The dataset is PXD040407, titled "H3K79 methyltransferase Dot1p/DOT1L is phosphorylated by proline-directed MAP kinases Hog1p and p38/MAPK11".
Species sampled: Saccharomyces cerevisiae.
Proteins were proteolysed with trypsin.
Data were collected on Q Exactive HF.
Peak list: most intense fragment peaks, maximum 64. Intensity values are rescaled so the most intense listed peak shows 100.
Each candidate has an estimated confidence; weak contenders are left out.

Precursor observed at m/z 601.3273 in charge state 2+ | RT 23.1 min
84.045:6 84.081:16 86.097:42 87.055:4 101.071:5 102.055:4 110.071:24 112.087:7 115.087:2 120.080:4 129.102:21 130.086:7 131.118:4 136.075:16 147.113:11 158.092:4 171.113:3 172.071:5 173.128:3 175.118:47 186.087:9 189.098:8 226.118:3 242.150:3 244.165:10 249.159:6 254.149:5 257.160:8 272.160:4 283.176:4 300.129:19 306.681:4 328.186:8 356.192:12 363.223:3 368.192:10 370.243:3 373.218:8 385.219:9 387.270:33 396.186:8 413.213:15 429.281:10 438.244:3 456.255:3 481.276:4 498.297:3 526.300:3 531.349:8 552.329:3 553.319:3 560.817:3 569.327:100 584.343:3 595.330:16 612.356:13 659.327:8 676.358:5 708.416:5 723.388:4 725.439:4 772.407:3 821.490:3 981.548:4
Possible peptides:
1. GGGQIIPTM(+15.99)RR (prob. 99%)
Modifications: oxidation on M9; Theoretical neutral mass: 1200.6397 Da; Backbone bonds with an ion: 5 of 10; Source protein: Elongation factor 2 (EFT1, P32324); Measured neutral mass: 1200.640 Da
Fragment annotation: 84.045: immonium Q-NH3 | 86.097: immonium L/I | 87.055: a2 | 101.071: immonium Q | 112.087: immonium R-NH3 | 158.092: y1-NH3 | 172.071: b3 | 175.118: y1 | 300.129: b4 | 356.192: internal GGQI | 385.219: a5 | 396.186: b5-NH3 | 413.213: b5 | 526.300: b6 | 569.327: precursor-CH4SO^2+ | 612.356: y5-CH4SO | 659.327: y5-NH3 | 676.358: y5 | 725.439: y6-CH4SO | 772.407: y6-NH3